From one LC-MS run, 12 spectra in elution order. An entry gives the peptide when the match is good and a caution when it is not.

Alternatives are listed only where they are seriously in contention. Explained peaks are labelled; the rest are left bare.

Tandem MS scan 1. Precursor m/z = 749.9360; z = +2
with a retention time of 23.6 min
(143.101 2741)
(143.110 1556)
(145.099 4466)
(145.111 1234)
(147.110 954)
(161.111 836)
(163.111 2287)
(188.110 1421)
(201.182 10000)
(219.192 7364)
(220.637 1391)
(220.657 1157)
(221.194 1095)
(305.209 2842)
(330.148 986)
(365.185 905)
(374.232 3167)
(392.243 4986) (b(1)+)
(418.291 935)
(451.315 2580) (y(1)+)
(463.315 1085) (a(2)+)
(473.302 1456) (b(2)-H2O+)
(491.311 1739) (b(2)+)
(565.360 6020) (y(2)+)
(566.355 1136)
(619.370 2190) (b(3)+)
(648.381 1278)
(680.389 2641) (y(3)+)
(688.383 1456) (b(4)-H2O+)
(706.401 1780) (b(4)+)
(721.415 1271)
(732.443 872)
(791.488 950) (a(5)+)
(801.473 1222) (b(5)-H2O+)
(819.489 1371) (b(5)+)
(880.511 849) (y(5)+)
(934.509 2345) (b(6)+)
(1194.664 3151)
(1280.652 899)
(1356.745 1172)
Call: (itraq8)-SVQSLN(deam)NK(itraq8), confident
Mods: an iTRAQ 8-plex tag on the N-terminus, deamidation on N6 and an iTRAQ 8-plex tag on K8
Theoretical neutral mass: 1497.8612 Da
Backbone bonds with an ion: 7 of 7

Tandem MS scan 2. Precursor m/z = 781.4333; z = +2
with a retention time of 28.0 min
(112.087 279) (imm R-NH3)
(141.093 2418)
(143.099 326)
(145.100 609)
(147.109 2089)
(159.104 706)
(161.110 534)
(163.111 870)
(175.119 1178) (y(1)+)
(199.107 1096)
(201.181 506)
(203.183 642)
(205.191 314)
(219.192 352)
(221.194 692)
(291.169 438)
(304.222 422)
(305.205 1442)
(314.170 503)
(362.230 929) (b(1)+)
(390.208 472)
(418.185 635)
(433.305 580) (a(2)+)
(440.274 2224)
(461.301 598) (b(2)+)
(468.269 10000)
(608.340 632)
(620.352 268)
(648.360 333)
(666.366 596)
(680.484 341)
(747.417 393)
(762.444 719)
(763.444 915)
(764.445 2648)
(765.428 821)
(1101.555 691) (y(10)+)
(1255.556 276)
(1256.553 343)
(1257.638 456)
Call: (itraq8)-GVPISGTEEVNR, possible; alternatively (itraq8)-RVQGRATC(cam)PGR, unlikely

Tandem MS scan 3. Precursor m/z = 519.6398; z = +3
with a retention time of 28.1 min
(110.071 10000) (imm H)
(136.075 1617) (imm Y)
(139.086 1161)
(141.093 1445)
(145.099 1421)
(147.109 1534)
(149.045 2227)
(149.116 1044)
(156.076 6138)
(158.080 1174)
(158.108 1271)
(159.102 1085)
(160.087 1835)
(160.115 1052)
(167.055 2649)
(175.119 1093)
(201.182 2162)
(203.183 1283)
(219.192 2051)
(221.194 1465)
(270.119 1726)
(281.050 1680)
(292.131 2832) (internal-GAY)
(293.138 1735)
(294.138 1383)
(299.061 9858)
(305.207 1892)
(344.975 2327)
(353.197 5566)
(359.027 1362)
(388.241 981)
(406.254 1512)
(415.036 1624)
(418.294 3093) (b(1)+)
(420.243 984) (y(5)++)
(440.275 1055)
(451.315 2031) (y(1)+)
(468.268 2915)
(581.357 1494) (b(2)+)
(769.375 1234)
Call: (itraq8)-LYHPGAYK(itraq8), possible

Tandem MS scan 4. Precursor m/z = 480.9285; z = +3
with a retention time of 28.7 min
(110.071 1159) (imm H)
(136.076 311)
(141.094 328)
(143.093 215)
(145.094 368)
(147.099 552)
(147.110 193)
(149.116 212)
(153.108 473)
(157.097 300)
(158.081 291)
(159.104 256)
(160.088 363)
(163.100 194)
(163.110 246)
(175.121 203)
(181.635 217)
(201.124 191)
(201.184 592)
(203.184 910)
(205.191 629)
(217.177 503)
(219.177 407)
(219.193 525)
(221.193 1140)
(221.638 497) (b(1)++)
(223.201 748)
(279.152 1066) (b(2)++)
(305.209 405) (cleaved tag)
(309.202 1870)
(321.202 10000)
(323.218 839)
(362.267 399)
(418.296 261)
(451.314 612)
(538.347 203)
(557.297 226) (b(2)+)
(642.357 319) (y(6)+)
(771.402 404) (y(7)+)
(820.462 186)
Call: (itraq8)-HDLEAIRPDA, possible

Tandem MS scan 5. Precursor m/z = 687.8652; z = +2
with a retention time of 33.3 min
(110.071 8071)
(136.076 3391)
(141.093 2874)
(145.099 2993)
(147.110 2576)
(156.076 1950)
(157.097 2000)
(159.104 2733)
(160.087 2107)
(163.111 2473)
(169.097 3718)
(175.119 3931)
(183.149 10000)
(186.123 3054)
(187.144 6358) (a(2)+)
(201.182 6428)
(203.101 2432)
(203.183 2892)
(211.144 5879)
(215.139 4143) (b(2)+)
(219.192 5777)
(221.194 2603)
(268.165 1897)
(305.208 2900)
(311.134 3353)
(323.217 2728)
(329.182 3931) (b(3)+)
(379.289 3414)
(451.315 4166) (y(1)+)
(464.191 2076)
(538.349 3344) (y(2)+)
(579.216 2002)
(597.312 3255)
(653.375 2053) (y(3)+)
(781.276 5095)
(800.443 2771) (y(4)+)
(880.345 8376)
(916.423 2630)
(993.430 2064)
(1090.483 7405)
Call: TINVM(ox)FDSK(itraq8), confident
Mods: oxidation on M5 and an iTRAQ 8-plex tag on K9
Theoretical neutral mass: 1373.7168 Da
Backbone bonds with an ion: 6 of 8

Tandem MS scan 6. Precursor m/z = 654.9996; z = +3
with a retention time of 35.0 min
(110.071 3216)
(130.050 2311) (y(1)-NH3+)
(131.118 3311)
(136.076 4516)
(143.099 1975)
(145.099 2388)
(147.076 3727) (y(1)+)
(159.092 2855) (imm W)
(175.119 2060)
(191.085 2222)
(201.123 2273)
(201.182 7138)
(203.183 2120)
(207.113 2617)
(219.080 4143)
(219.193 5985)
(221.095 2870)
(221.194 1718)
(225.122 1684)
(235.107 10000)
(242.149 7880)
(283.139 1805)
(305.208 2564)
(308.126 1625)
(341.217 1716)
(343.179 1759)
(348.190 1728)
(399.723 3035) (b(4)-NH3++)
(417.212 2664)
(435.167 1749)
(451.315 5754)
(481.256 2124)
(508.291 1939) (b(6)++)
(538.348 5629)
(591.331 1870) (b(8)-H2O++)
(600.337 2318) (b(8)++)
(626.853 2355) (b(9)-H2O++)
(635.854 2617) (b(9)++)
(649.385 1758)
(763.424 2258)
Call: (itraq8)-RQPESLPSAWGSDTQ, possible

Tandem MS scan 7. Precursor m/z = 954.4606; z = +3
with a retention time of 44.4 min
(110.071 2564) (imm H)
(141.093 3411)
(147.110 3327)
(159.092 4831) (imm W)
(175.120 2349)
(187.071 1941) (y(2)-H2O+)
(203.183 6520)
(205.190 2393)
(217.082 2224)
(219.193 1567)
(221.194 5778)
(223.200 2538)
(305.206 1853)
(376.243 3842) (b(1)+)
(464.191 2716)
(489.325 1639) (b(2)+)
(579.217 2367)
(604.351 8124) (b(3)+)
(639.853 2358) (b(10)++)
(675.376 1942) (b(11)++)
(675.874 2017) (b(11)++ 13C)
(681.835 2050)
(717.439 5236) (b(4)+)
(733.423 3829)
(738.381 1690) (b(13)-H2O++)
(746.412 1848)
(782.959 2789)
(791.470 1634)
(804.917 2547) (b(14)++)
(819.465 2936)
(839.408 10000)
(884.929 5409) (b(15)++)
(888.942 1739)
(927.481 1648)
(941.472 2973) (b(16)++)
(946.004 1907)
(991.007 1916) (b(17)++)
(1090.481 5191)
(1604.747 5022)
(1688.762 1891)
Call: (itraq8)-AIDIPAQGHAASGDC(cam)IVSGWGTTSEG, probable
Mods: an iTRAQ 8-plex tag on the N-terminus and carbamidomethylation on C15
Theoretical neutral mass: 2860.3604 Da
Backbone bonds with an ion: 10 of 25

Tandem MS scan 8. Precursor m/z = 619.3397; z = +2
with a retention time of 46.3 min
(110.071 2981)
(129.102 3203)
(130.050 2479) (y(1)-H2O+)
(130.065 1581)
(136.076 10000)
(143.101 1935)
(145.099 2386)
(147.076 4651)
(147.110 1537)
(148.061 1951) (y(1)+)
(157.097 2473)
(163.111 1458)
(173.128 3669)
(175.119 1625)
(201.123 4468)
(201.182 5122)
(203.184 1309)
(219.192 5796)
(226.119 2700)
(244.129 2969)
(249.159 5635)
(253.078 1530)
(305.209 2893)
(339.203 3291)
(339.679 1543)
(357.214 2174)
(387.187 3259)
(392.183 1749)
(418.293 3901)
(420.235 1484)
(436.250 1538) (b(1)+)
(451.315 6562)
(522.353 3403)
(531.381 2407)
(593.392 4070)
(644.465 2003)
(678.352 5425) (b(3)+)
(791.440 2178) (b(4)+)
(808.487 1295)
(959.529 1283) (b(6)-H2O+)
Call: (itraq8)-MNQIVSLE, likely

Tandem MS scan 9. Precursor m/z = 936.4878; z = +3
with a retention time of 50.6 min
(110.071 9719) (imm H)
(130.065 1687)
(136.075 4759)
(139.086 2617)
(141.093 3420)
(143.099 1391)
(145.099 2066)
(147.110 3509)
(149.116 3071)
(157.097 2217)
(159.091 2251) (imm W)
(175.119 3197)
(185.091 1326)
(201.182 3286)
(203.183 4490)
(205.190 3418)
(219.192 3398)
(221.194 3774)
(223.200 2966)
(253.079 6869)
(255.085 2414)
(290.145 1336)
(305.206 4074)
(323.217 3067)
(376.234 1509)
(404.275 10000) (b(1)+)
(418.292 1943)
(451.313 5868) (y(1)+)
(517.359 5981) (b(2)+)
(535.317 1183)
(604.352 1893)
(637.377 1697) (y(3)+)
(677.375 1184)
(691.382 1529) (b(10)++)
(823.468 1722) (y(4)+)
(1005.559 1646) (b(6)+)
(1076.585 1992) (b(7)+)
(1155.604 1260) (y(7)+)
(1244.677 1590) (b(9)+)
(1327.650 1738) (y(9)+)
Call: (itraq8)-VLPEFDAPAHVGN(deam)GFQWGEK(itraq8), probable
Mods: an iTRAQ 8-plex tag on the N-terminus, deamidation on N13 and an iTRAQ 8-plex tag on K20
Theoretical neutral mass: 2806.4540 Da
Backbone bonds with an ion: 11 of 19

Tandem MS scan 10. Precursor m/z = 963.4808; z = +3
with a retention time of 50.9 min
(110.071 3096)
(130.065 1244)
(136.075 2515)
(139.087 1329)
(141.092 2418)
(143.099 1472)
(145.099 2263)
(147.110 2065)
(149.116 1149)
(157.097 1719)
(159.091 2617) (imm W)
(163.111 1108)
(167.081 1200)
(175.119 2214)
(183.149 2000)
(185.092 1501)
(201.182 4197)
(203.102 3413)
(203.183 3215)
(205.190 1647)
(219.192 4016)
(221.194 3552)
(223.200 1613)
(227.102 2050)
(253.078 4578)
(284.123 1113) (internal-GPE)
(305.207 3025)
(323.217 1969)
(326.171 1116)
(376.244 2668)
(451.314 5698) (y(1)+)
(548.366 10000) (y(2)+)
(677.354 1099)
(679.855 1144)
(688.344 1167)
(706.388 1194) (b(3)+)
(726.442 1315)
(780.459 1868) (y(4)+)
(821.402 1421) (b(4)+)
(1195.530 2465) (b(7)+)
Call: (itraq8)-TWNDMNEPSVFSGPEITMPK(itraq8), probable
Mods: an iTRAQ 8-plex tag on the N-terminus and an iTRAQ 8-plex tag on K20
Theoretical neutral mass: 2887.4346 Da
Backbone bonds with an ion: 6 of 19

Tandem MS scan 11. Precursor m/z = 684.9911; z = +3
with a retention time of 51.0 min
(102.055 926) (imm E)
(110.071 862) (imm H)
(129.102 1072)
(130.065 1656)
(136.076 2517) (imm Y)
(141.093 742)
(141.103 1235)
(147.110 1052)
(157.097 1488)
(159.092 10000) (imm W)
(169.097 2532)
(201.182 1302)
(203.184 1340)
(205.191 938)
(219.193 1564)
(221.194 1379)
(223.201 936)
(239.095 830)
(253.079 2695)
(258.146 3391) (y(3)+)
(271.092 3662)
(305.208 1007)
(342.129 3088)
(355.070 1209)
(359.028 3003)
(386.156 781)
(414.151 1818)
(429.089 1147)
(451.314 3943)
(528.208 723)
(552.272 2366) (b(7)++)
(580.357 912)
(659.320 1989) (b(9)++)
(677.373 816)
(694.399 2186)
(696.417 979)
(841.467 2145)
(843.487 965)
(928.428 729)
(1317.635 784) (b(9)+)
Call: (itraq8)-HNFDGLDVDWEYPAA, possible

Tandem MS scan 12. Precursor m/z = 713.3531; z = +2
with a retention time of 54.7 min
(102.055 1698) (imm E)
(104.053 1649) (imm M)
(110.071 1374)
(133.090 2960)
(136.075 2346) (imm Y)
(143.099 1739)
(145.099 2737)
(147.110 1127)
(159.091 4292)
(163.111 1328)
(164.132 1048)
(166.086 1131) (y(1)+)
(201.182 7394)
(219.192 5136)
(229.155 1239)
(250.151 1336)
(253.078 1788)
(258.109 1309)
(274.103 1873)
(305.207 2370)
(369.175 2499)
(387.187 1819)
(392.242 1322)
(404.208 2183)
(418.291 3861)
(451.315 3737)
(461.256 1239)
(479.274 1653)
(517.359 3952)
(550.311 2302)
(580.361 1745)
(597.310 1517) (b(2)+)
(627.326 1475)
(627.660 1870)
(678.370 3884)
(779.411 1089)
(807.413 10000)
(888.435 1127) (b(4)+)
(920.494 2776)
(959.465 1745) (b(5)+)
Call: (itraq8)-YEYQAIMGF, possible

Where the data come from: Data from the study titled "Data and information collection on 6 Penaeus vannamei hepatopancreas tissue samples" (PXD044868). Sample from Penaeus vannamei. For digestion, trypsin was used. Acquisition was done on Q Exactive HF.